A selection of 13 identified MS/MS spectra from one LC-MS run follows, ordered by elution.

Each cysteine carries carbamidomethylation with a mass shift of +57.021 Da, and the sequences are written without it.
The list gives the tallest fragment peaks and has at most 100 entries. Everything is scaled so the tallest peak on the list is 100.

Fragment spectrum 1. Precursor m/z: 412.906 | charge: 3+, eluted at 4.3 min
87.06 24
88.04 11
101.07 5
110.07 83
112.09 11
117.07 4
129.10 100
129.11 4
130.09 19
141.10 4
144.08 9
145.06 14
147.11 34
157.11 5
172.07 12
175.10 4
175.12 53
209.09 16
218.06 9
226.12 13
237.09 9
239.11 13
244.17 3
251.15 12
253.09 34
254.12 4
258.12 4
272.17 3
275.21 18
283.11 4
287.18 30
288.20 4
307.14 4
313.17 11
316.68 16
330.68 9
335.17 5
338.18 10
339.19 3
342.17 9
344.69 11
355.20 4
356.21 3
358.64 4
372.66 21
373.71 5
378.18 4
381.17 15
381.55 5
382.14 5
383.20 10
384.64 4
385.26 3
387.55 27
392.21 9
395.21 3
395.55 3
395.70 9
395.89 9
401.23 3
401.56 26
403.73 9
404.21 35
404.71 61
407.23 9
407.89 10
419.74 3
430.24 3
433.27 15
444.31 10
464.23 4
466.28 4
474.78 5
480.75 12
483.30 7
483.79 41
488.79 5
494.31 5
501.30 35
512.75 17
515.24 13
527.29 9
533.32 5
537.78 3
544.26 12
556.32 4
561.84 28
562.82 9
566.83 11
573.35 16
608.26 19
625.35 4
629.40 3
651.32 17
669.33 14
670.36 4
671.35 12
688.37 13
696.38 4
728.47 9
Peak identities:
  147.11 y1
  275.21 y2
  501.30 y4
  251.15 y4(2+)
  629.40 y5
  728.47 y6
  433.27 y7(2+)
  483.79 y8(2+)
  533.32 y9(2+)
  561.84 y10(2+)
  172.07 b2
  129.10 y1-H2O
  130.09 y1-NH3
  483.30 y4-H2O
  474.78 y8-H2O(2+)
  254.12 b3-NH3
  87.06 a1
  144.08 a2
  407.23 precursor-NH3(3+)
  338.18 VTH internal
  355.20 KPE internal
  466.28 THVK internal
  110.07 imm H
Candidate peptides:
1) NGVTHVKPEKK (prob. 99%)
PTMs: none
Intensity explained: 37%
Order taken from the database: P8-E9

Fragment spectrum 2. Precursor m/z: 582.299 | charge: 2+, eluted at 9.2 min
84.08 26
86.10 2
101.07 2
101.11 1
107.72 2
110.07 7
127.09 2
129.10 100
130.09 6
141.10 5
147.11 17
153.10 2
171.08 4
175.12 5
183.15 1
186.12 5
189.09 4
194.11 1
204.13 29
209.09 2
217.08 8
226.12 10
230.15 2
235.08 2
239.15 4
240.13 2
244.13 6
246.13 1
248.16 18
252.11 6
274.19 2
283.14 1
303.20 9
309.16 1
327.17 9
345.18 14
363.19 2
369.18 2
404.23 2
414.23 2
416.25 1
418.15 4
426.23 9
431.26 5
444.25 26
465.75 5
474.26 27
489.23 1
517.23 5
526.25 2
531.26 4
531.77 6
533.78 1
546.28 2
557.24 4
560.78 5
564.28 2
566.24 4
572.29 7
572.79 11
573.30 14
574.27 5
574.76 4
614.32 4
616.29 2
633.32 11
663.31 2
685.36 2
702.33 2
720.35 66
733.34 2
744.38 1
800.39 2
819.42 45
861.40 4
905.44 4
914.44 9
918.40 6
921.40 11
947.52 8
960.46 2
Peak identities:
  147.11 y1
  204.13 y2
  303.20 y3
  431.26 y4
  546.28 y5
  633.32 y6
  720.35 y7
  819.42 y8
  947.52 y9
  474.26 y9(2+)
  531.77 y10(2+)
  217.08 b2
  345.18 b3
  444.25 b4
  733.34 b7
  861.40 b8
  960.46 b9
  129.10 y1-H2O
  130.09 y1-NH3
  186.12 y2-H2O
  414.23 y4-NH3
  616.29 y6-NH3
  465.75 y9-NH3(2+)
  327.17 b3-H2O
  426.23 b4-H2O
  189.09 a2
  416.25 a4
  573.30 precursor-H2O(2+)
  244.13 DK internal
  418.15 SSDQ internal
  84.08 imm K-NH3
  101.07 imm Q
  101.11 imm K
Candidate peptides:
1) TDKVSSDQVGK (prob. 99%)
PTMs: none
Intensity explained: 72%
Order taken from the database: none

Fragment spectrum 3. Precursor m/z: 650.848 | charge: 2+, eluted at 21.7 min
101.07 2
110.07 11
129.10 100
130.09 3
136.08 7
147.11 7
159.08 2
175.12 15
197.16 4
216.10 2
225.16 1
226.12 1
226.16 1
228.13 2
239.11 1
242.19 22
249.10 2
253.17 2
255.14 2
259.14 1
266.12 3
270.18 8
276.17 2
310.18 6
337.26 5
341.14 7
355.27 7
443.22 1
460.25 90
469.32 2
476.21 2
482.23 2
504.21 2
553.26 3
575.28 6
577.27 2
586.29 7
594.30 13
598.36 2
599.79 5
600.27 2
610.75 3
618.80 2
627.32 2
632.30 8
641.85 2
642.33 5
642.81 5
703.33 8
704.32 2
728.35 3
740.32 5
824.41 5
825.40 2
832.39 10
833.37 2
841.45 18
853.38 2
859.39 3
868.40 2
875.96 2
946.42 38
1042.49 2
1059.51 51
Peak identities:
  175.12 y1
  276.17 y2
  460.25 y4
  575.28 y5
  703.33 y6
  832.39 y7
  946.42 y8
  1059.51 y9
  594.30 y10(2+)
  242.19 b2
  355.27 b3
  469.32 b4
  598.36 b5
  841.45 b7
  259.14 y2-NH3
  443.22 y4-NH3
  1042.49 y9-NH3
  225.16 b2-NH3
  337.26 b3-H2O
  824.41 b7-NH3
  641.85 precursor-H2O(2+)
  642.33 precursor-NH3(2+)
  228.13 LN internal
  341.14 QDP internal
  101.07 imm Q
Candidate peptides:
1) LKLNEQDPSTR (prob. 99%)
PTMs: none
Intensity explained: 58%
Order taken from the database: P8-S9

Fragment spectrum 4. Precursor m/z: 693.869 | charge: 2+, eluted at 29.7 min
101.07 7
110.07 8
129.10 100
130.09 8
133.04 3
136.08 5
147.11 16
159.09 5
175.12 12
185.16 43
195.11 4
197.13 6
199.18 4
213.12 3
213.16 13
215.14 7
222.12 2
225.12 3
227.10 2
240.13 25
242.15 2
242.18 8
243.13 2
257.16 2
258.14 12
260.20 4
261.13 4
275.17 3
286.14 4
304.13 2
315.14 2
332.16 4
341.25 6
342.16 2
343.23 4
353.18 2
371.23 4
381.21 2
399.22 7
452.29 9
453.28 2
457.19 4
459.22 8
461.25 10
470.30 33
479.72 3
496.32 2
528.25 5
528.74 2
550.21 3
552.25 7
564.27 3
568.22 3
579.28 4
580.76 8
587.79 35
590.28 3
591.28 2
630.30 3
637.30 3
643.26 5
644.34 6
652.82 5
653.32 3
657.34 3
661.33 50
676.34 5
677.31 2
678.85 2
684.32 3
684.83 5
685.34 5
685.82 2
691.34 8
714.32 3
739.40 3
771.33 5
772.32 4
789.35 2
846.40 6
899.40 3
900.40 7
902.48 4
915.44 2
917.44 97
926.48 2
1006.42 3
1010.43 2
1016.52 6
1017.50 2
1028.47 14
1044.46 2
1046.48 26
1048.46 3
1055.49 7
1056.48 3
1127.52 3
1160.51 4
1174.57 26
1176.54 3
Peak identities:
  147.11 y1
  275.17 y2
  461.25 y3
  691.34 y5
  917.44 y7
  459.22 y7(2+)
  1046.48 y8
  1174.57 y9
  587.79 y9(2+)
  644.34 y10(2+)
  213.16 b2
  341.25 b3
  470.30 b4
  399.22 b7(2+)
  926.48 b8
  129.10 y1-H2O
  130.09 y1-NH3
  257.16 y2-H2O
  258.14 y2-NH3
  900.40 y7-NH3
  1028.47 y8-H2O
  579.28 y9-NH3(2+)
  452.29 b4-H2O
  185.16 a2
  227.10 EP internal
  242.18 IK internal
  315.14 WQ internal
  457.19 EPET internal
  771.33 PETEWQ internal
  101.07 imm Q
  159.09 imm W
Candidate peptides:
1) VIKEPETEWQK (prob. 99%)
PTMs: none
Intensity explained: 62%
Order taken from the database: P5-E6

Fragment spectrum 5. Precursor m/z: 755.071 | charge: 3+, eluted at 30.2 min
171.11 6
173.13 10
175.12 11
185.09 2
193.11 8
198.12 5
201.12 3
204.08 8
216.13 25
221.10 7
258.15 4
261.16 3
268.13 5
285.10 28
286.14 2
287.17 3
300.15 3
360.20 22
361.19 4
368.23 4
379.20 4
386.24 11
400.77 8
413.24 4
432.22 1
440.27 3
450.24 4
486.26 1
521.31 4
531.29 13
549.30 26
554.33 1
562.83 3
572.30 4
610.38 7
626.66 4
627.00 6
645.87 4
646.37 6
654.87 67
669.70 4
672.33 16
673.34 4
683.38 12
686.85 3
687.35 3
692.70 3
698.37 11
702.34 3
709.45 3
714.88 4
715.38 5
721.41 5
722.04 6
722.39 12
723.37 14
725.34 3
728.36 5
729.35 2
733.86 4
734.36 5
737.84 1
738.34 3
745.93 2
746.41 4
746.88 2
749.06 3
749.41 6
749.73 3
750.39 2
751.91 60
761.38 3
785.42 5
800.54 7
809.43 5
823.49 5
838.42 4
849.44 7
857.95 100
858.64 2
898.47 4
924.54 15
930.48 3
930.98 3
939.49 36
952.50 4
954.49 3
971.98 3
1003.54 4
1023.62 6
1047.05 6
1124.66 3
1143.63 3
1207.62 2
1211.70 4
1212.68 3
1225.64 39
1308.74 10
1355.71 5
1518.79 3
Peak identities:
  175.12 y1
  360.20 y3
  728.36 y7
  486.26 y9(2+)
  683.38 y13(2+)
  751.91 y14(2+)
  809.43 y15(2+)
  857.95 y16(2+)
  939.49 y17(2+)
  1003.54 y18(2+)
  1047.05 y19(2+)
  698.37 y19(3+)
  722.04 y20(3+)
  171.11 b2
  258.15 b3
  386.24 b4
  549.30 b5
  761.38 b7
  952.50 b18(2+)
  849.44 y16-NH3(2+)
  930.48 y17-H2O(2+)
  930.98 y17-NH3(2+)
  368.23 b4-H2O
  531.29 b5-H2O
  521.31 a5
  749.06 precursor-H2O(3+)
  173.13 IS-CO internal
  198.12 SK-H2O internal
  201.12 IS internal
  216.13 SK internal
  287.17 ASK internal
  379.20 SKY internal
  450.24 ASKY internal
Candidate peptides:
1) VASKYPDHPALISRPGVDGQR (prob. 99%)
PTMs: none
Intensity explained: 50%
Order taken from the database: P9-I12, S13-R14, P15-D18, G19-Q20

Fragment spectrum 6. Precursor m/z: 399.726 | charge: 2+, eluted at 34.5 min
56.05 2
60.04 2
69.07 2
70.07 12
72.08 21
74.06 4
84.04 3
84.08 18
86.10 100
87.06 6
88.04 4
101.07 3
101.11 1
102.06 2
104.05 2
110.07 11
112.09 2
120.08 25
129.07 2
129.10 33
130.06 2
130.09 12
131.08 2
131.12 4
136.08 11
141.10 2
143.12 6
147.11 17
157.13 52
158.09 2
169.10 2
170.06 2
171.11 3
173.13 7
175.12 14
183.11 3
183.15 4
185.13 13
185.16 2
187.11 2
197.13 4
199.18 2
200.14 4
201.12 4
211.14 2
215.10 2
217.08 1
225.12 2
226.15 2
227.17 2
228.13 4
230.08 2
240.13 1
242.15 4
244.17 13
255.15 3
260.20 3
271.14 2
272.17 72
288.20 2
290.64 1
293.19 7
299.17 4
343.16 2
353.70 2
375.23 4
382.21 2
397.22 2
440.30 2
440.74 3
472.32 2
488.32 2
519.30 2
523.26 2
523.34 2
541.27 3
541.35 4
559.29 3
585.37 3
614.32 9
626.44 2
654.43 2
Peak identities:
  175.12 y1
  272.17 y2
  614.32 y5
  185.13 b2
  299.17 b3
  158.09 y1-NH3
  255.15 y2-NH3
  157.13 a2
  200.14 IN-CO internal
  228.13 IN internal
  343.16 NLD internal
  70.07 imm P
  86.10 imm L/I
  87.06 imm N
  88.04 imm D
  112.09 imm R-NH3
Candidate peptides:
1) AINLDPR (prob. 85%)
PTMs: none
Intensity explained: 50%
Order taken from the database: A1-I2, L4-D5

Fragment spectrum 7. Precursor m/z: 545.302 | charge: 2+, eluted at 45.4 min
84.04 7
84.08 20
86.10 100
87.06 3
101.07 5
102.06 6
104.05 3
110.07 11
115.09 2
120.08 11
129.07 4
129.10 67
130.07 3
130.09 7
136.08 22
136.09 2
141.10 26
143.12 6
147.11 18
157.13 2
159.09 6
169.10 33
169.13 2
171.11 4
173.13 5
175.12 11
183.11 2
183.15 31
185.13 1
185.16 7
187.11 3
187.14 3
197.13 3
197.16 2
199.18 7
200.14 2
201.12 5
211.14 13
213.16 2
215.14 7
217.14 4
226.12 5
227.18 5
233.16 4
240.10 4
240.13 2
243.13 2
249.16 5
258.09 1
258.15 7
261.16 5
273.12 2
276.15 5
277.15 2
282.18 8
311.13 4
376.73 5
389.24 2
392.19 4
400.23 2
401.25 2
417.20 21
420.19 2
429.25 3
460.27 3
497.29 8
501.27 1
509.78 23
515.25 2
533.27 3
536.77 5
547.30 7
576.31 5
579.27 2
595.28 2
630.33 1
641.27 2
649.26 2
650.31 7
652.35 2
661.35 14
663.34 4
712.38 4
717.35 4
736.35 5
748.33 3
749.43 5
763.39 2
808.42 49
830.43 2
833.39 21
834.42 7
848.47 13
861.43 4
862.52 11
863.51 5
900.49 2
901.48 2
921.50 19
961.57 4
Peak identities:
  147.11 y1
  276.15 y2
  389.24 y3
  460.27 y4
  547.30 y5
  661.35 y6
  808.42 y7
  921.50 y8
  509.78 y9(2+)
  169.10 b2
  282.18 b3
  429.25 b4
  129.10 y1-H2O
  130.09 y1-NH3
  258.15 y2-H2O
  501.27 y9-NH3(2+)
  141.10 a2
  401.25 a4
  157.13 AI-CO internal
  183.15 PI-CO internal
  185.13 AI internal
  211.14 PI internal
  215.14 IE-CO internal
  233.16 IF-CO internal
  243.13 IE internal
  261.16 IF internal
  273.12 NSA internal
  420.19 FNSA internal
  84.04 imm E-H2O
  84.08 imm K-NH3
  86.10 imm L/I
  87.06 imm N
  102.06 imm E
  120.08 imm F
Candidate peptides:
1) APIFNSAIEK (prob. 99%)
PTMs: none
Intensity explained: 61%
Order taken from the database: none

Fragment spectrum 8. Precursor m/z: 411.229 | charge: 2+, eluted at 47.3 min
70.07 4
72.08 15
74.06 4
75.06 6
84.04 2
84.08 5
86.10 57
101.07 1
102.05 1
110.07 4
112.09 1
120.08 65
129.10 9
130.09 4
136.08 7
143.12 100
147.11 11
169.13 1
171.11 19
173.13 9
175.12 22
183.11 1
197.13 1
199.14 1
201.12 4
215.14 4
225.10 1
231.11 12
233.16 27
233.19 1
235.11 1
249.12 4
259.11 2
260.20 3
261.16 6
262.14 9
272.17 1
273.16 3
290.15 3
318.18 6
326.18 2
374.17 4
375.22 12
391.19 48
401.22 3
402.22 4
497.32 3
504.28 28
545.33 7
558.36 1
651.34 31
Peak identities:
  175.12 y1
  290.15 y2
  391.19 y3
  504.28 y4
  651.34 y5
  326.18 y5(2+)
  171.11 b2
  318.18 b3
  374.17 y3-NH3
  143.12 a2
  402.22 precursor-H2O(2+)
  197.13 IT-H2O internal
  215.14 IT internal
  233.16 IF-CO internal
  261.16 IF internal
  74.06 imm T
  86.10 imm L/I
  112.09 imm R-NH3
  120.08 imm F
Candidate peptides:
1) GIFITDR (prob. 99%)
PTMs: none
Intensity explained: 75%
Order taken from the database: G1-I2

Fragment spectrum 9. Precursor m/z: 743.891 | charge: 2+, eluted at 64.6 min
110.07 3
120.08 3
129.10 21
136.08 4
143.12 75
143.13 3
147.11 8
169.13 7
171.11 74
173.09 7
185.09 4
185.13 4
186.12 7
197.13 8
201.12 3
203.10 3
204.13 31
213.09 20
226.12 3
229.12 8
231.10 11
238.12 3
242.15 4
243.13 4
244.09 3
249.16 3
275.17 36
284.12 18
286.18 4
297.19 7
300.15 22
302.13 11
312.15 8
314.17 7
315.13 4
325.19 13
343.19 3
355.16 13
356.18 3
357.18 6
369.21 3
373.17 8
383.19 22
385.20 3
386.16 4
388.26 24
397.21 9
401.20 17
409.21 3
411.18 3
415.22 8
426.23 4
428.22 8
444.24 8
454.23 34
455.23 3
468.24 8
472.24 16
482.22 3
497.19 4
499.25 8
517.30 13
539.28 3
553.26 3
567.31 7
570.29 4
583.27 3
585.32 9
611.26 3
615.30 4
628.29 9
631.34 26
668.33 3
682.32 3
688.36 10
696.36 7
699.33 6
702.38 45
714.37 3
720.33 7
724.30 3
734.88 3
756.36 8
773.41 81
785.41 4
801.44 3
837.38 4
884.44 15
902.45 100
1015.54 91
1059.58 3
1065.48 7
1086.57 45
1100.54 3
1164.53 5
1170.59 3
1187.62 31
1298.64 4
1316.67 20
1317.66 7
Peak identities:
  147.11 y1
  204.13 y2
  275.17 y3
  388.26 y4
  517.30 y5
  631.34 y6
  702.38 y7
  773.41 y8
  902.45 y9
  1015.54 y10
  1086.57 y11
  1187.62 y12
  1316.67 y13
  171.11 b2
  300.15 b3
  401.20 b4
  472.24 b5
  585.32 b6
  714.37 b7
  785.41 b8
  129.10 y1-H2O
  186.12 y2-H2O
  884.44 y9-H2O
  1170.59 y12-NH3
  383.19 b4-H2O
  454.23 b5-H2O
  567.31 b6-H2O
  696.36 b7-H2O
  143.12 a2
  444.24 a5
  734.88 precursor-H2O(2+)
  173.09 TA internal
  185.13 AL internal
  201.12 VE-CO internal
  203.10 ET-CO internal
  213.09 ET-H2O internal
  229.12 VE internal
  231.10 ET internal
  242.15 LAG internal
  243.13 LE internal
  244.09 NE internal
  284.12 ETA-H2O internal
  286.18 TAL internal
  302.13 ETA internal
  314.17 ALE internal
  315.13 ANE internal
  357.18 NEL internal
  385.20 ALEA internal
  386.16 EAAN internal
  415.22 ETAL internal
  428.22 ANEL internal
Candidate peptides:
1) AVETALEAANELAGK (prob. 99%)
PTMs: none
Intensity explained: 81%
Order taken from the database: A1-V2

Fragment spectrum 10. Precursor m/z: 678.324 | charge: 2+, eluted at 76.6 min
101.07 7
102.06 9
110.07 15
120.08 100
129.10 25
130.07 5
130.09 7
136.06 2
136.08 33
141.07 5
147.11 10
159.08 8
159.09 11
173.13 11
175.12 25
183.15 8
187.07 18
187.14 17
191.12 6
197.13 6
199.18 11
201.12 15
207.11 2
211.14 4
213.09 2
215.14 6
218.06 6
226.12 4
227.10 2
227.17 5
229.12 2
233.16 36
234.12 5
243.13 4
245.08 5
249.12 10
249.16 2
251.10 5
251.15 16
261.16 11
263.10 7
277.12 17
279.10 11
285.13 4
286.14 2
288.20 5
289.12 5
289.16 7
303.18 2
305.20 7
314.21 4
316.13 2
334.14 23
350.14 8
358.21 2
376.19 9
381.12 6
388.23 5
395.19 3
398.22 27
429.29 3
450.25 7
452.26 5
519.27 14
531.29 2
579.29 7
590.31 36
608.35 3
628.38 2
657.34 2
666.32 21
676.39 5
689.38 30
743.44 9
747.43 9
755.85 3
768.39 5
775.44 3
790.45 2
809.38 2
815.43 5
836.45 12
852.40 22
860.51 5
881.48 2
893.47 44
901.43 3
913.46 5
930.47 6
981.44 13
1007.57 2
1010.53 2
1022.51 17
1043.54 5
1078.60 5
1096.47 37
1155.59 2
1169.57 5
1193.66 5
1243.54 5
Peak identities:
  175.12 y1
  289.16 y2
  388.23 y3
  519.27 y4
  590.31 y5
  689.38 y6
  836.45 y7
  893.47 y8
  1022.51 y9
  1169.57 y10
  187.07 b2
  334.14 b3
  316.13 b3-H2O
  159.08 a2
  102.06 imm E
  120.08 imm F
Candidate peptides:
1) GEFEGFVAMVNR (prob. 99%)
PTMs: none
Intensity explained: 35%
Order taken from the database: G1-E2
Apparently also in the isolation window: YDAFLASESLIK, 2+, precursor 678.86. Ions: y1 147.11, b2 279.10, b3 350.14, y6 676.39, y8 860.51, y9 1007.57

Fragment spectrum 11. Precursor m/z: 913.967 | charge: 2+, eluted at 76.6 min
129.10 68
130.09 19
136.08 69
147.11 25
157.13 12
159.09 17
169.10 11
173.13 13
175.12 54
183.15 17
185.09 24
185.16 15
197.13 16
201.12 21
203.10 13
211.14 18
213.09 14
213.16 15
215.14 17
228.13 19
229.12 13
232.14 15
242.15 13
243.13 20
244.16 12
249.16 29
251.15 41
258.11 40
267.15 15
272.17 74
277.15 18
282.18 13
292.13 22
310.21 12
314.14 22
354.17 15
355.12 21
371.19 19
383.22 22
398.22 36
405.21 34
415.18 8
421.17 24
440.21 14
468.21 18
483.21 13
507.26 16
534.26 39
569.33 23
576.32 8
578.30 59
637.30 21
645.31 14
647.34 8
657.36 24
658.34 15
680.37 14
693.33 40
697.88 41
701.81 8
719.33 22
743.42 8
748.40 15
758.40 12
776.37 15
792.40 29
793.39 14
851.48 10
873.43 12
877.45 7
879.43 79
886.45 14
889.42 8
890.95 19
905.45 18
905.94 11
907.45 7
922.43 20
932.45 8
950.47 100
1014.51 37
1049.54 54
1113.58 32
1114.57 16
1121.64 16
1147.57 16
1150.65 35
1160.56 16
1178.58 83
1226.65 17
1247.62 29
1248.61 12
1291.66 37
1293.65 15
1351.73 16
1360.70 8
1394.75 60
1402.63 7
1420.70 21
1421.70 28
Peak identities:
  175.12 y1
  383.22 y3
  645.31 y5
  758.40 y6
  886.45 y7
  1014.51 y8
  1113.58 y9
  1226.65 y10
  1394.75 y12
  697.88 y12(2+)
  748.40 y13(2+)
  203.10 b2
  185.09 b2-H2O
  314.14 b3-H2O
  415.18 b4-H2O
  905.45 precursor-NH3(2+)
Candidate peptides:
1) TTETPALVQQLFDHAR (prob. 90%)
PTMs: none
Intensity explained: 17%
Order taken from the database: P5-A6, F12-D13, H14-A15
Apparently also in the isolation window: LYQEIEVASVDAFQGR, 2+, precursor 912.96. Ions: y2 232.14, b2 277.15, b3 405.21, b4 534.26, y5 578.30, b5 647.34, y6 693.33, y7 792.40, y8 879.43, y9 950.47, y10 1049.54, y11 1178.58, b11 1247.62, y12 1291.66, y13 1420.70

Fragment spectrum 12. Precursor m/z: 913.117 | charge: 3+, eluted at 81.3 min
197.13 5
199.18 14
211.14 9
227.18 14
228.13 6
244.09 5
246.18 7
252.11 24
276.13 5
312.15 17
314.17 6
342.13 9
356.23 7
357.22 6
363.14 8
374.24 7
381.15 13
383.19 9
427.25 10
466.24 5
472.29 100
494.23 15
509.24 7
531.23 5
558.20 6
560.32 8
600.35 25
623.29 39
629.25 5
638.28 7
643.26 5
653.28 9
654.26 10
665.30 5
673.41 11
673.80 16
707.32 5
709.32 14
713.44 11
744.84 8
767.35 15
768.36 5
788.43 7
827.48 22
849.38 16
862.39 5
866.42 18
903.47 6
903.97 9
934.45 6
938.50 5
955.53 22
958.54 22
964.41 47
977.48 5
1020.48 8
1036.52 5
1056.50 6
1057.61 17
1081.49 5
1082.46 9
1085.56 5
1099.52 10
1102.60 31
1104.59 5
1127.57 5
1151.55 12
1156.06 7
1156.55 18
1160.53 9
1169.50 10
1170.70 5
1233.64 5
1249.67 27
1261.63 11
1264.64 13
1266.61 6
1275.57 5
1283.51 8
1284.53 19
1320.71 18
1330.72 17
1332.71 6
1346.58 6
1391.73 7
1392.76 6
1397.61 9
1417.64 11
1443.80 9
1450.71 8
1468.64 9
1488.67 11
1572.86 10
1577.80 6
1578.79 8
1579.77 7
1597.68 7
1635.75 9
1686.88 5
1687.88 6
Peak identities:
  472.29 y4
  600.35 y5
  713.44 y6
  357.22 y6(2+)
  827.48 y7
  955.53 y8
  1102.60 y9
  1249.67 y10
  1320.71 y11
  1391.73 y12
  1577.80 y14
  509.24 b6
  623.29 b7
  849.38 b9
  964.41 b10
  531.23 b11(2+)
  1160.53 b12
  1275.57 b13
  638.28 b13(2+)
  673.80 b14(2+)
  1417.64 b15
  709.32 b15(2+)
  1488.67 b16
  744.84 b16(2+)
  1635.75 b17
  228.13 y4-NH3(2+)
  938.50 y8-NH3
  1085.56 y9-NH3
  197.13 PV internal
  276.13 FQ internal
  312.15 DPV internal
  342.13 PED internal
  383.19 PVDA internal
  653.28 PEDPVD internal
  1578.79 y14 isotope
Candidate peptides:
1) HAAASANPEDPVDAAAFFQNLQPSLR (prob. 99%)
PTMs: none
Intensity explained: 49%
Order taken from the database: H1-A6, P8-E9, P23-R26
Apparently also in the isolation window: HNEICIVGLDLWQVK, 2+, precursor 912.48. Ions: y2 246.18, b2 252.11, y3 374.24, b3 381.15, b4 494.23, y4 560.32, b5 654.26, b6 767.35, y6 788.43, b7 866.42, y8 958.54, b9 1036.52, y9 1057.61, b10 1151.55, b11 1264.64, y11 1330.72, y12 1443.80, b12 1450.71, y14 1686.88

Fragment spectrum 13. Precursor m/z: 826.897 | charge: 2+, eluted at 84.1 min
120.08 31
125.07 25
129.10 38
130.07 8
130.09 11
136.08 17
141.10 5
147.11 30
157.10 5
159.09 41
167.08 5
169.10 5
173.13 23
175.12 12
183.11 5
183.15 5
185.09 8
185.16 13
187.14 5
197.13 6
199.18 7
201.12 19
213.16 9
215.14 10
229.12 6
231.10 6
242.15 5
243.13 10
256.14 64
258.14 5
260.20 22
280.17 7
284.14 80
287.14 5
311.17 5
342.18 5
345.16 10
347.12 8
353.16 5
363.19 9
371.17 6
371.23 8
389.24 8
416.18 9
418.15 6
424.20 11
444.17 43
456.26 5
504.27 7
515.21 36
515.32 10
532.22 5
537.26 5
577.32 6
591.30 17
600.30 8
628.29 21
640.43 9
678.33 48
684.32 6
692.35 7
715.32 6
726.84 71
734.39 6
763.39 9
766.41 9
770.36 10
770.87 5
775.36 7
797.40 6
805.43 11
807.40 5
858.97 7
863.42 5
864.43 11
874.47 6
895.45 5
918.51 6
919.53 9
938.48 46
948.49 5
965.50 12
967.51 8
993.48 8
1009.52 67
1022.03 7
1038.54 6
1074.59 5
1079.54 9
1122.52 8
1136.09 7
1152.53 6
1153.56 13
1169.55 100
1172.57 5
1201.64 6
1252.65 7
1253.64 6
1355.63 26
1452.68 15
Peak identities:
  147.11 y1
  260.20 y2
  389.24 y3
  504.27 y4
  591.30 y5
  678.33 y6
  938.48 y8
  1009.52 y9
  1169.55 y10
  1355.63 y11
  1452.68 y12
  726.84 y12(2+)
  770.36 y13(2+)
  201.12 b2
  715.32 b6
  129.10 y1-H2O
  130.09 y1-NH3
  371.23 y3-H2O
  1152.53 y10-NH3
  183.11 b2-H2O
  280.17 b3-H2O
  173.13 a2
  157.10 SP-CO internal
  167.08 SP-H2O internal
  185.09 SP internal
  215.14 EL-CO internal
  243.13 EL internal
  256.14 PW-CO internal
  284.14 PW internal
  345.16 CAI internal
  347.12 WC internal
  353.16 SPW-H2O internal
  371.17 SPW internal
  418.15 WCA internal
  444.17 PWC internal
  515.21 PWCA internal
  628.29 PWCAI internal
  775.36 PWCAIF internal
  120.08 imm F
  159.09 imm W
Candidate peptides:
1) LSPWCAIFSSDELK (prob. 90%)
PTMs: only the fixed ones
Intensity explained: 68%
Order taken from the database: I7-F8

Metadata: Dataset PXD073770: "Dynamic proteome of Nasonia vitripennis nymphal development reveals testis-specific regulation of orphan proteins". The specimen is from Nasonia vitripennis. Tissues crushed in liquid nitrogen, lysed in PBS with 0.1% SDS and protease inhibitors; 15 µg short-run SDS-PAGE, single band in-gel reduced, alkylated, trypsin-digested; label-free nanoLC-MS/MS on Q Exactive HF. Enzymatic digestion was performed using trypsin. Data were collected on Q Exactive HF.